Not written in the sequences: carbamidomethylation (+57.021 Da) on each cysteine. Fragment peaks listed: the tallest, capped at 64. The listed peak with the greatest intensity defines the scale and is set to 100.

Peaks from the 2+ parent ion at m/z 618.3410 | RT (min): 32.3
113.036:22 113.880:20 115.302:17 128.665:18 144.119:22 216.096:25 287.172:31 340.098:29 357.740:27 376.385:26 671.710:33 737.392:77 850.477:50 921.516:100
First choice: TGGVAIATYAGVR
Conf.: highly likely, 90%
Modified residues: none | Chemical formula: C54H90N16O17 | Theoretical neutral mass: 1234.6670 Da | Mass error: +0.4 ppm | Bond coverage: 4 of 12
Interpreted peaks: y7 at 737.392, y8 at 850.477, y9 at 921.516, b3 at 216.096

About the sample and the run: Sample species: Ferrimicrobium acidiphilum DSM 19497. Conditions of this sample: strain: DSM 19497; material: cells. Protease used: trypsin. The instrument in this experiment was Orbitrap Fusion; ions were fragmented by HCD.